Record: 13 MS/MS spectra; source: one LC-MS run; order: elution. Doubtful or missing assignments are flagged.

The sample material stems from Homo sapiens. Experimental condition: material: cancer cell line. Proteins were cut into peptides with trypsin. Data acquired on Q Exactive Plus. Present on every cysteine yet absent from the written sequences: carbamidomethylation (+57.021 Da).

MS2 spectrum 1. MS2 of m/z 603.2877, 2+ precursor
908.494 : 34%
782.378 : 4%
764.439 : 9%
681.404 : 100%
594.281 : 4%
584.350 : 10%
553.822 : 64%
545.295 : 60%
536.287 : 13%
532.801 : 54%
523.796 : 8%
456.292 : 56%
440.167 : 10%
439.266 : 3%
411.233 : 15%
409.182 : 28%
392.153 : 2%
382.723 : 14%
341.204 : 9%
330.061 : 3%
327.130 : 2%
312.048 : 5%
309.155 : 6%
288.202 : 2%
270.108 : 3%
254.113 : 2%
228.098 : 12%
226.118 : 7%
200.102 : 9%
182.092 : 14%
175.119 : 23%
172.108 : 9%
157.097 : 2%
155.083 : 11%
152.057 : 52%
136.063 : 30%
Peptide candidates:
- QASGT(ph)PQPALR: secure
Backbone bonds with an ion: 6 of 10
Peak identities: a(2) at 172.108 | y(1) at 175.119 | b(2)-H2O at 182.092 | b(2) at 200.102 | int(PQ) at 226.118 | b(3)-NH3 at 270.108 | y(2) at 288.202 | b(4)-NH3 at 327.130 | y(6)++ at 341.204 | y(7)-H3PO4++ at 382.723 | y(8)-H3PO4++ at 411.233 | y(4)-NH3 at 439.266 | y(4) at 456.292 | y(5) at 584.350 | precursor-H2O++ at 594.281 | y(6) at 681.404 | y(7)-H3PO4 at 764.439 | y(9)-H3PO4 at 908.494

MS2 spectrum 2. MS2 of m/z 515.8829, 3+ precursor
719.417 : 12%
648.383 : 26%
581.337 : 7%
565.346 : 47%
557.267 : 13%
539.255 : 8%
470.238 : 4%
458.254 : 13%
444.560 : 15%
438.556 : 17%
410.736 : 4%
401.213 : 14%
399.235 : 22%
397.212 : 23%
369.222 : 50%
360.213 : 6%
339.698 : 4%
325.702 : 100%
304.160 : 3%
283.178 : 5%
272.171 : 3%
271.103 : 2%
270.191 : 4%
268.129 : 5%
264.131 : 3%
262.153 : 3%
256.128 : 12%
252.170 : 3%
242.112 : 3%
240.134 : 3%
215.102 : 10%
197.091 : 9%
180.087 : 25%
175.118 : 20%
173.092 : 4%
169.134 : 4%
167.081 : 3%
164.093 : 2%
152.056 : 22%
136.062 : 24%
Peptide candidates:
- RLEIS(ph)PDSS(ph)PER: probable
- RLEIS(ph)PDS(ph)SPER: outside chance
Localization is not certain.
Backbone bonds with an ion: 5 of 11
Peak identities (first sequence): y(1) at 175.118 | b(2) at 270.191 | y(2) at 304.160 | b(6)-H3PO4++ at 339.698 | b(7)-H3PO4++ at 397.212 | b(3) at 399.235 | y(3) at 401.213 | y(4)-H3PO4 at 470.238 | y(5)-H3PO4 at 557.267 | b(5)-H3PO4 at 581.337

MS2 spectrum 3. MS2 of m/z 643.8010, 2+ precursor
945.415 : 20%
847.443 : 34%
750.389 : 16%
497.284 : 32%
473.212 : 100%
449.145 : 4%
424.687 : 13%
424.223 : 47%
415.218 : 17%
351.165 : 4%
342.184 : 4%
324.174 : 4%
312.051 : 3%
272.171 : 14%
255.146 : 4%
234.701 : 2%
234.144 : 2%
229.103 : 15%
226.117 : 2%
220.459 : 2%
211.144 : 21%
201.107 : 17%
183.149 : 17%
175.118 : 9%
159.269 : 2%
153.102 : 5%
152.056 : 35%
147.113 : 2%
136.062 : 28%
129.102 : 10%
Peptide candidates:
- IPMPPSS(ph)PQPR: favoured
- IPMPPS(ph)SPQPR: outside chance
Localization is not certain.
Peak identities (first sequence): y(1) at 175.118 | a(2) at 183.149 | b(2) at 211.144 | int(PQ) at 226.117 | y(2)-NH3 at 255.146 | y(2) at 272.171 | b(3)-H2O at 324.174 | b(3) at 342.184 | y(8)-H3PO4++ at 424.223 | y(7)++ at 424.687 | int(PPSS(ph)) at 449.145 | y(8)++ at 473.212 | y(4) at 497.284 | y(7)-H3PO4 at 750.389 | y(8)-H3PO4 at 847.443 | y(8) at 945.415

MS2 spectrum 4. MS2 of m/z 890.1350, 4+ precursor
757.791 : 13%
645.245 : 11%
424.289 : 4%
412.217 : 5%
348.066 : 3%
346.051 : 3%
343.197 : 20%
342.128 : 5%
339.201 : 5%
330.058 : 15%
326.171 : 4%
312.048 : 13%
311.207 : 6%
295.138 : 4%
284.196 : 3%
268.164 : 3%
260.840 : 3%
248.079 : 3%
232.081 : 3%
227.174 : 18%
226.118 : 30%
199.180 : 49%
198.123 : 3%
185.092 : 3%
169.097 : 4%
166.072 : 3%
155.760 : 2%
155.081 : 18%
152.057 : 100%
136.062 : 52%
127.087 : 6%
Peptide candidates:
- LLGPAPEDDGGHNDHSQPQASQDQDSHTLS(ph)PQV: outside chance
- LLGPAPEDDGGHNDHSQPQASQDQDS(ph)HTLSPQV: outside chance
- LLGPAPEDDGGHNDHS(ph)QPQASQDQDSHTLSPQV: outside chance
- LLGPAPEDDGGHNDHSQPQAS(ph)QDQDSHTLSPQV: outside chance
Localization is not certain.
Peak identities (first sequence): a(2) at 199.180 | int(GPA) at 226.118 | b(2) at 227.174 | int(LGP) at 268.164 | b(3) at 284.196 | y(3)-NH3 at 326.171 | int(LGPA) at 339.201 | int(PED) at 342.128 | y(3) at 343.197 | y(4)-H3PO4 at 412.217 | y(11)-NH3++ at 645.245

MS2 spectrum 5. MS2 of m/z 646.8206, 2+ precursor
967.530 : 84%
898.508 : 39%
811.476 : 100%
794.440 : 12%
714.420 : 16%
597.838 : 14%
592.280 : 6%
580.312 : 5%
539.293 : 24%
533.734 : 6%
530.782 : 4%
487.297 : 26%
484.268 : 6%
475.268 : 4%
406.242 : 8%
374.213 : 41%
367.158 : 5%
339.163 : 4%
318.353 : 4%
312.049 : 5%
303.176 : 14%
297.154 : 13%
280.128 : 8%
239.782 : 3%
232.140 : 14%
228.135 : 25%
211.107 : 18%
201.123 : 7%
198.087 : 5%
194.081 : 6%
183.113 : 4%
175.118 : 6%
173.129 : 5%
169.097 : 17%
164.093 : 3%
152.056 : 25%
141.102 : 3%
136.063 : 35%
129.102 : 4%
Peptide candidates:
- VQS(ph)SPNLLAAGR: secure
Backbone bonds with an ion: 9 of 11 | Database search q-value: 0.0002
Peak identities: y(1) at 175.118 | b(2)-NH3 at 211.107 | b(2) at 228.135 | y(2) at 232.140 | b(3)-H3PO4 at 297.154 | y(3) at 303.176 | y(4) at 374.213 | y(8)++ at 406.242 | y(10)-H3PO4++ at 484.268 | y(5) at 487.297 | y(7) at 714.420 | y(8) at 811.476 | y(9) at 898.508 | y(10)-H3PO4 at 967.530

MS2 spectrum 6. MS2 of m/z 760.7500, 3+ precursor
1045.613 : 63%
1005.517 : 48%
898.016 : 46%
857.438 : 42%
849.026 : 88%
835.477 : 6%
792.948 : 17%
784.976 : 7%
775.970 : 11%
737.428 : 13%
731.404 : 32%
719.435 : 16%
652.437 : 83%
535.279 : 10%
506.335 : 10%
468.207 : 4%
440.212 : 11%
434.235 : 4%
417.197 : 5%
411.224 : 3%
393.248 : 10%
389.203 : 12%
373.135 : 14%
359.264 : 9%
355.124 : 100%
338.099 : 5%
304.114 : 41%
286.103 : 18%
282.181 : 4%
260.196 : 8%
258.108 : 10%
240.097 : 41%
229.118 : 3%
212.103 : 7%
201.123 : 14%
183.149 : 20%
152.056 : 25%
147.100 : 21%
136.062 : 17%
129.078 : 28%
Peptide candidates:
- EQDLPLAEAVRPKT(ph)PPVVIK: probable
Backbone bonds with an ion: 7 of 19 | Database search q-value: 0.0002
Peak identities: int(DL-CO) at 201.123 | int(DL) at 229.118 | b(2)-H2O at 240.097 | b(2) at 258.108 | y(2) at 260.196 | int(PLA) at 282.181 | b(3)-H2O at 355.124 | y(3) at 359.264 | b(3) at 373.135 | int(PPVV) at 393.248 | int(PLAE) at 411.224 | b(4)-H2O at 468.207 | int(PPVVI) at 506.335 | y(6) at 652.437 | y(14)++ at 792.948 | y(16)-H3PO4++ at 849.026 | y(16)++ at 898.016

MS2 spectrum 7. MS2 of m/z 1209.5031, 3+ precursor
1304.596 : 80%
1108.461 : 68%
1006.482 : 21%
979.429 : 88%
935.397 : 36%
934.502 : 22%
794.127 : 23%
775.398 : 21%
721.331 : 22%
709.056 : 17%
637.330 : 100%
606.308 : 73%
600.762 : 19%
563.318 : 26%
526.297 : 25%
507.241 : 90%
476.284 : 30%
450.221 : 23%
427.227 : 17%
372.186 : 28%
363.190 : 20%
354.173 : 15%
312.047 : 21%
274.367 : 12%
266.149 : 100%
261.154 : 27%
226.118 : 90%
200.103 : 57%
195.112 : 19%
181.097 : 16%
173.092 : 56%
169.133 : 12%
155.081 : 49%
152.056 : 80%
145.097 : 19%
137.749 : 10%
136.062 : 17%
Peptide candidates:
- ATAQPPAPLSPDSGSPS(ph)PDSGSAS(ph)PVEEEDVGSSEK: outside chance
- ATAQPPAPLSPDSGS(ph)PSPDSGSAS(ph)PVEEEDVGSSEK: outside chance
- ATAQPPAPLSPDSGS(ph)PS(ph)PDSGSASPVEEEDVGSSEK: outside chance
Localization is not certain.
Peak identities (first sequence): a(2) at 145.097 | b(2)-H2O at 155.081 | b(2) at 173.092 | int(PP) at 195.112 | int(AQ) at 200.103 | b(3)-H2O at 226.118 | int(PPA) at 266.149 | b(4)-H2O at 354.173 | y(3) at 363.190 | b(4) at 372.186 | y(4) at 450.221 | int(PPAPL) at 476.284 | y(5) at 507.241 | int(PPAPLS) at 563.318 | y(6) at 606.308 | b(7) at 637.330 | y(7) at 721.331 | b(10) at 934.502 | y(9) at 979.429 | y(10) at 1108.461 | y(12) at 1304.596

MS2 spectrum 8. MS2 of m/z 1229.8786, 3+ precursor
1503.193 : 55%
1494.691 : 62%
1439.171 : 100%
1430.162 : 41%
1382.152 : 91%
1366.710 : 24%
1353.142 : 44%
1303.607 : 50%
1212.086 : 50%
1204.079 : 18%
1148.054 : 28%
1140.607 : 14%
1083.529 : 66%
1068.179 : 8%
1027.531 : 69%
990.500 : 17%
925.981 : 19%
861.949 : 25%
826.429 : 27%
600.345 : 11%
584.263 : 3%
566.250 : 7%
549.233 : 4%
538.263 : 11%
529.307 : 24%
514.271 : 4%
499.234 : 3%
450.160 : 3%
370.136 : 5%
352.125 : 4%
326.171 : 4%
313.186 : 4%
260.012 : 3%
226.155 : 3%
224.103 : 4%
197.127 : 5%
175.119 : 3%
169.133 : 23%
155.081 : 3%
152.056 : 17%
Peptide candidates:
- ENSGPVENGVS(ph)DQEGEEQAREPELPCGLAPAVSR: probable
Backbone bonds with an ion: 14 of 33 | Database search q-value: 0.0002
Peak identities: int(GP) at 155.081 | int(PV-CO) at 169.133 | y(1) at 175.119 | int(PV) at 197.127 | int(PVE) at 326.171 | b(4)-H2O at 370.136 | int(PCGLA) at 499.234 | y(10)++ at 514.271 | y(5) at 529.307 | b(6)-H2O at 566.250 | b(6) at 584.263 | y(6) at 600.345 | y(15)++ at 826.429 | y(16)++ at 861.949 | y(17)++ at 925.981 | y(18)++ at 990.500 | y(10) at 1027.531 | y(20)++ at 1083.529 | y(11) at 1140.607 | y(21)++ at 1148.054 | y(22)++ at 1212.086 | y(13) at 1366.710 | y(26)-H3PO4++ at 1382.152 | y(27)-H3PO4++ at 1439.171

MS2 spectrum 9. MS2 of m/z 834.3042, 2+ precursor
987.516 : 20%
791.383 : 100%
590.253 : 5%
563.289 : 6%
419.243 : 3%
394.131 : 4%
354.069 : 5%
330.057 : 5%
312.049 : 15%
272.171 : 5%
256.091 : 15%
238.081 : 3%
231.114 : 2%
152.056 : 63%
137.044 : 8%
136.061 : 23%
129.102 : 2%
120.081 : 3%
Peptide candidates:
- S(ph)GECS(ph)PVPMGSFPR: probable
Backbone bonds with an ion: 6 of 13 | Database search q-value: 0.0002
Peak identities: immonium F at 120.081 | b(3)-H3PO4 at 256.091 | y(2) at 272.171 | b(3) at 354.069 | y(3) at 419.243 | y(5) at 563.289 | y(7) at 791.383 | y(9) at 987.516

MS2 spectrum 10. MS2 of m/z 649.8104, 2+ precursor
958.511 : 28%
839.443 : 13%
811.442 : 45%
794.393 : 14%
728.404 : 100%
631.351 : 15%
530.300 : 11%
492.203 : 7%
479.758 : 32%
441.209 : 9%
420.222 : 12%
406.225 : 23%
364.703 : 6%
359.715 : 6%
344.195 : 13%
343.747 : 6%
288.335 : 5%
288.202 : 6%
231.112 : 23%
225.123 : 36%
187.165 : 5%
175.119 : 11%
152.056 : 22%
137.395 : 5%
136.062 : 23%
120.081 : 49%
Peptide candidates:
- (ac)-SIFT(ph)PTNQIR: secure
Backbone bonds with an ion: 5 of 9
Peak identities: immonium F at 120.081 | y(1) at 175.119 | b(2)-H2O at 225.123 | y(2) at 288.202 | y(6)++ at 364.703 | y(7)-H3PO4++ at 406.225 | int(PTNQ) at 441.209 | y(8)-H3PO4++ at 479.758 | y(4) at 530.300 | y(5) at 631.351 | y(6) at 728.404 | y(7)-H3PO4 at 811.442 | y(8)-H3PO4 at 958.511

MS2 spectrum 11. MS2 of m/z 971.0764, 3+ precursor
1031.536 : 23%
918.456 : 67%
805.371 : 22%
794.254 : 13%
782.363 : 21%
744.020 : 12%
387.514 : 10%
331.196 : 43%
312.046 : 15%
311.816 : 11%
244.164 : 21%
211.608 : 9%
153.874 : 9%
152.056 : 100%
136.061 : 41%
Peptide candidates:
- GSATAES(ph)PVACSNSCSSFILMDDLSPK: outside chance
- GS(ph)ATAESPVACSNSCSSFILMDDLSPK: outside chance
- GSAT(ph)AESPVACSNSCSSFILMDDLSPK: outside chance
Localization is not certain.
Peak identities (first sequence): y(2) at 244.164 | y(3) at 331.196 | b(9)-H3PO4 at 782.363 | y(7) at 805.371 | y(8) at 918.456 | y(9) at 1031.536

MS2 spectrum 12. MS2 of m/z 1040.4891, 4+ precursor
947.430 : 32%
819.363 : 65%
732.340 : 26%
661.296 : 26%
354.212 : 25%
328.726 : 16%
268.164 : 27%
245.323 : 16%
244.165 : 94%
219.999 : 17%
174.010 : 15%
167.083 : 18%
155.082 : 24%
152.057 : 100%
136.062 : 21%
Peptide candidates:
- GPLPSPTAGLEESSGQGPSS(ph)PVALLGQVQDFQQSAECQPK: outside chance
- GPLPS(ph)PTAGLEESSGQGPSSPVALLGQVQDFQQSAECQPK: outside chance
- GPLPSPTAGLEESSGQGPS(ph)SPVALLGQVQDFQQSAECQPK: outside chance
- GPLPSPTAGLEES(ph)SGQGPSSPVALLGQVQDFQQSAECQPK: outside chance
Localization is not certain.
Peak identities (first sequence): b(2) at 155.082 | y(2) at 244.165 | b(3) at 268.164 | y(3)-H2O at 354.212 | y(5) at 661.296 | y(6) at 732.340 | y(7) at 819.363 | y(8) at 947.430

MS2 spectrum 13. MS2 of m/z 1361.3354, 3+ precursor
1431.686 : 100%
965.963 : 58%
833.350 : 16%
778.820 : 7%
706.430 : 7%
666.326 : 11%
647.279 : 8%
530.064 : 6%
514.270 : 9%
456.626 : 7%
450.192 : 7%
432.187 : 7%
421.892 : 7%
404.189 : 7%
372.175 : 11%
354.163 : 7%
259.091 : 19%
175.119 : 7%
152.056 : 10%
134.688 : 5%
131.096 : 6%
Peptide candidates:
- EEILQPPEPHPVPPILTPS(ph)PPSAFPTVTTVWQDNDR: outside chance
- EEILQPPEPHPVPPILT(ph)PSPPSAFPTVTTVWQDNDR: outside chance
Localization is not certain.
Peak identities (first sequence): y(1) at 175.119 | b(2) at 259.091 | b(3)-H2O at 354.163 | b(3) at 372.175 | y(3) at 404.189 | y(5) at 647.279 | y(6) at 833.350 | y(17)++ at 965.963 | y(12) at 1431.686